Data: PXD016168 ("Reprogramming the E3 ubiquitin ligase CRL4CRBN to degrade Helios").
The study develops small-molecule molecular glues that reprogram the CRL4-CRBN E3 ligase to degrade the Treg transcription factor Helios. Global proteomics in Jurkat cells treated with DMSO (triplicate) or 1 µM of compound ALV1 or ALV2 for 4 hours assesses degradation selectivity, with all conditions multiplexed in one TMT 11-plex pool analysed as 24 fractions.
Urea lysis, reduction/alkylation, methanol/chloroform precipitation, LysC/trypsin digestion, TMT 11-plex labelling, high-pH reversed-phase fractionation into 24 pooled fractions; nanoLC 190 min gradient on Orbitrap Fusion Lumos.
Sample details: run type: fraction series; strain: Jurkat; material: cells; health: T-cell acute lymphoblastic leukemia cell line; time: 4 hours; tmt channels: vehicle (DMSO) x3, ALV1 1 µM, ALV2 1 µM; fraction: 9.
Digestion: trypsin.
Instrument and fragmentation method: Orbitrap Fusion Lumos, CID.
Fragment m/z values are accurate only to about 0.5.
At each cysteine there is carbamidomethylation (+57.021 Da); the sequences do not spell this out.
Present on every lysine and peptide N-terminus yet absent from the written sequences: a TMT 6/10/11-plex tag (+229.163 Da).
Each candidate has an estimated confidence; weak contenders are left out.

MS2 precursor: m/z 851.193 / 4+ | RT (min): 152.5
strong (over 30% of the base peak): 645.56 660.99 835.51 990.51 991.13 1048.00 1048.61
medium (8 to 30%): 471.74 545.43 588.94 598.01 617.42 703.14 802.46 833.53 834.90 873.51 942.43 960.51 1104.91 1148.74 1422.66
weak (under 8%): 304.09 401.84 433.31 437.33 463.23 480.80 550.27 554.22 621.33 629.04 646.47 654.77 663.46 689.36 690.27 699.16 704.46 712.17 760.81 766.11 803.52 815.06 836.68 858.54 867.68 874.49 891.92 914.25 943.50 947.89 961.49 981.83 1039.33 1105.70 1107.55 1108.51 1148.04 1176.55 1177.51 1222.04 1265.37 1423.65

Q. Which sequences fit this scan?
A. SENEIASFSLDPTLPSVESQHQITEGK
Match probability: 99%

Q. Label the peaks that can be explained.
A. y2 = 433.31 | y3-NH3 or b8-H2O 2+ = 545.43 | b9 2+ = 598.01 | y16 3+ = 660.99 | y4 = 663.46 | b4 = 689.36 | b4 isotope = 690.27 | b5 = 802.46 | b5 isotope = 803.52 | y13 2+ = 834.90 | b14-H2O 2+ = 858.54 | b6 = 873.51 | b6 isotope = 874.49 | b7 = 960.51 | b7 isotope = 961.49 | y16 2+ = 990.51 | y17 2+ = 1048.00 | y18 2+ = 1104.91 | b8 = 1107.55 | b8 isotope = 1108.51 | y19 2+ = 1148.04 | b9-H2O = 1176.55 | y21 2+ = 1265.37 | b11 = 1422.66 | b11 isotope = 1423.65

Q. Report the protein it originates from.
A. Probable E3 ubiquitin-protein ligase HERC1 (HERC1, Q15751), residues 2459 to 2485.